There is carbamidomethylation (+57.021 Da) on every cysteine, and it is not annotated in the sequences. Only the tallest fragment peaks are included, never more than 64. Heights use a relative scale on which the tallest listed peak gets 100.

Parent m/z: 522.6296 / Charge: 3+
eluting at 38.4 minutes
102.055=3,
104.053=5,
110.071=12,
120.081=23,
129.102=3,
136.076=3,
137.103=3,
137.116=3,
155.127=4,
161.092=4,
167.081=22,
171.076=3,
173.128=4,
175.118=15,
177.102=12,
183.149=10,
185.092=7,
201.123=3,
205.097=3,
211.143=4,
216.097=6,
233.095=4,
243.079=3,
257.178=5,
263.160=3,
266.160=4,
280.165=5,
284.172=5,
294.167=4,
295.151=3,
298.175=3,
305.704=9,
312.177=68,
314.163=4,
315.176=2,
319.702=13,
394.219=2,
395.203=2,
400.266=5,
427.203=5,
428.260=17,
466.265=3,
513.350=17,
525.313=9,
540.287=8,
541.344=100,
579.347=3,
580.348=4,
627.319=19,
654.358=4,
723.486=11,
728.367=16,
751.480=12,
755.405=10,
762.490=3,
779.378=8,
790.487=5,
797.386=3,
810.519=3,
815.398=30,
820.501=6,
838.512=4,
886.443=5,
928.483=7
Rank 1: ARSLLPLSTSLDHR
How sure: 99%
Modified residues: none
Molecular formula: C67H116N22O21
Calculated mass: 1564.8685 Da
Precursor error: -1.0 ppm
Intensity explained: 68%
Taxon: Homo sapiens
Fragment matches:
mz,ion
110.071,immonium H
173.128,internal SL-CO
175.118,y1
183.149,internal LP-CO
201.123,internal SL
211.143,internal LP
280.165,internal PLS-H2O
294.167,y2-H2O
295.151,y2-NH3
298.175,internal PLS
312.177,y2
314.163,y5^2
315.176,b3
319.702,b6^2
400.266,a4
427.203,y3
428.260,b4
513.350,a5
540.287,y4
541.344,b5
627.319,y5
723.486,a7
728.367,y6
751.480,b7
797.386,y7-H2O
810.519,a8
815.398,y7
820.501,b8-H2O
838.512,b8
928.483,y8

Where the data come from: organism=Homo sapiens. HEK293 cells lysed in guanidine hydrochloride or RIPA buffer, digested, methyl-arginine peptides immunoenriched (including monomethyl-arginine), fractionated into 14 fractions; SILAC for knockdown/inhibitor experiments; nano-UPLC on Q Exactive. Proteins were digested with trypsin. The spectra were recorded with HCD fragmentation.